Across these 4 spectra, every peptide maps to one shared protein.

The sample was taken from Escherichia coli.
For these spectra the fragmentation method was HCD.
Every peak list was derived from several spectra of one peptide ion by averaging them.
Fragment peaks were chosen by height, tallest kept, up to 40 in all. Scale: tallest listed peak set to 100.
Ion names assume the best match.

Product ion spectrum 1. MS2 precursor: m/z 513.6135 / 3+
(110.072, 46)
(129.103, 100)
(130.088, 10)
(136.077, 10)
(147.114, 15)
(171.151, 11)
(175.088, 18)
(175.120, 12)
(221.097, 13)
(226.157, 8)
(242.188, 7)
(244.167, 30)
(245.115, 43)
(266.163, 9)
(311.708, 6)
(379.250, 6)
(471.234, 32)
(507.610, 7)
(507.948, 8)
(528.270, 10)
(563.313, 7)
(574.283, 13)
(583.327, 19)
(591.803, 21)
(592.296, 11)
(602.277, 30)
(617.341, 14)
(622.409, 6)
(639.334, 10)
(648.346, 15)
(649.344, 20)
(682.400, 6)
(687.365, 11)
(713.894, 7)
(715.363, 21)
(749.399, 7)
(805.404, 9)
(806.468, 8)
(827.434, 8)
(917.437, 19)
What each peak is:
147.11: y(1)
244.17: y(2)
622.41: y(5)
311.71: y(5)++
471.23: b(4)
602.28: b(5)
715.36: b(6)
917.44: b(7)
591.80: b(9)++
648.35: b(10)++
129.10: y(1)-H2O
130.09: y(1)-NH3
226.16: y(2)-H2O
639.33: b(10)-H2O++
574.28: a(5)
687.37: a(6)
507.61: p-H2O+++
507.95: p-NH3+++
242.19: int(KL)
266.16: int(HK)
379.25: int(HKL)
110.07: immonium H
592.30: b(9)++ isotope
Possible sequences:
* RAENMLW(+15.99)HKLPK | 0.98

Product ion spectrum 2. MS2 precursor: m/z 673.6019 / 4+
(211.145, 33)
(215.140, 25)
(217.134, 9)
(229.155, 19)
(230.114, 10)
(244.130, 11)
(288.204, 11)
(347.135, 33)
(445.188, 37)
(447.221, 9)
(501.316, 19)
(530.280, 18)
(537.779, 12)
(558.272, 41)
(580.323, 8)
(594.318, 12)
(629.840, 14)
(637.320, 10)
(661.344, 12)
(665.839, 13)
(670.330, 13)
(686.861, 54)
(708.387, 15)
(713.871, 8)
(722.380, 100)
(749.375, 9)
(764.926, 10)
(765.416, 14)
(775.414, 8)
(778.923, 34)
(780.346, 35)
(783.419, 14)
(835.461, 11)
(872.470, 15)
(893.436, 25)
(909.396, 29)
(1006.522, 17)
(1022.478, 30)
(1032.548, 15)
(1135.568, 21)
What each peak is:
288.20: y(2)
501.32: y(4)
909.40: y(5)
1022.48: y(6)
1135.57: y(7)
670.33: b(6)
783.42: b(7)
537.78: b(10)++
594.32: b(11)++
629.84: b(12)++
686.86: b(13)++
722.38: b(14)++
778.92: b(15)++
835.46: b(16)++
713.87: b(14)-NH3++
211.15: int(IP)
Possible sequences:
* LGSQFHIPHGLANALLIC(+305.07)NVIR | 0.99

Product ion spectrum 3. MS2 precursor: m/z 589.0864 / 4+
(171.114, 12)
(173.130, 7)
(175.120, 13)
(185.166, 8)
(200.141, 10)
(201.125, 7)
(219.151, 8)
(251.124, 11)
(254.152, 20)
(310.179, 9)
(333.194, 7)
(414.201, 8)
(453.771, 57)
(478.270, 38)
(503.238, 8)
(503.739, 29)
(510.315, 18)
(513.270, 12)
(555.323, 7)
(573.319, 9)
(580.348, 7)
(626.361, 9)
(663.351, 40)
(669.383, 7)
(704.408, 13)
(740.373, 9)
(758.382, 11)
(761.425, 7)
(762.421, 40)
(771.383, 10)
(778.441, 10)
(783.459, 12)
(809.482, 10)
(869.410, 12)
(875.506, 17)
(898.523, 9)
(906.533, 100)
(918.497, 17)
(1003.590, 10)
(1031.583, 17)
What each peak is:
310.18: y(2)
478.27: y(4)
663.35: y(6)
762.42: y(7)
875.51: y(8)
171.11: b(2)
414.20: b(4)
513.27: b(5)
626.36: b(6)
555.32: b(11)++
704.41: b(14)++
Possible sequences:
* AVQDVILKNGALNAAIVGQPAYK | 0.99

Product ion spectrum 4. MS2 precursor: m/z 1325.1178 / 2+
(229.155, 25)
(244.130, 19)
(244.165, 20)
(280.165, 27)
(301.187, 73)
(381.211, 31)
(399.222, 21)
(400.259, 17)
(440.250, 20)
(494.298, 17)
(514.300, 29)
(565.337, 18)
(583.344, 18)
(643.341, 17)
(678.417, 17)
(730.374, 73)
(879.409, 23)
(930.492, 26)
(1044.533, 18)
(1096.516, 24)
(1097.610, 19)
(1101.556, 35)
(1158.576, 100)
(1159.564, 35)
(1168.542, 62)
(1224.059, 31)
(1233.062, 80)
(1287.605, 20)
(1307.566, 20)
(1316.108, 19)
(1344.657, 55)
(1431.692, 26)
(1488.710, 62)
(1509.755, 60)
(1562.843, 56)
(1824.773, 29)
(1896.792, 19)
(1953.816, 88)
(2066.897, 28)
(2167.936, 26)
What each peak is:
244.17: y(2)
301.19: y(3)
400.26: y(4)
514.30: y(5)
643.34: y(6)
730.37: y(7)
930.49: y(9)
1044.53: y(10)
1101.56: y(11)
1158.58: y(12)
1344.66: y(13)
1431.69: y(14)
1488.71: y(15)
1896.79: y(16)
1953.82: y(17)
2066.90: y(18)
2167.94: y(19)
1233.06: y(22)++
583.34: b(6)
1224.06: y(22)-H2O++
565.34: b(6)-H2O
678.42: b(7)-H2O
1316.11: p-H2O++
399.22: int(PSLT)
1159.56: y(12) isotope
Possible sequences:
* LAPSLTLGC(+305.07)GSWGGNSISENVGPK | 0.99

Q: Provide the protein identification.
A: Bifunctional aldehyde-alcohol dehydrogenase AdhE (adhE, P0A9Q7).

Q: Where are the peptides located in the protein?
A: AVQDVILKNGALNAAIVGQPAYK (281-303), LAPSLTLGCGSWGGNSISENVGPK (413-436), RAENMLWHKLPK (447-458), LGSQFHIPHGLANALLICNVIR (729-750).

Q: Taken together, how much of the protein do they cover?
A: 81 of 891 amino acid residues (9%).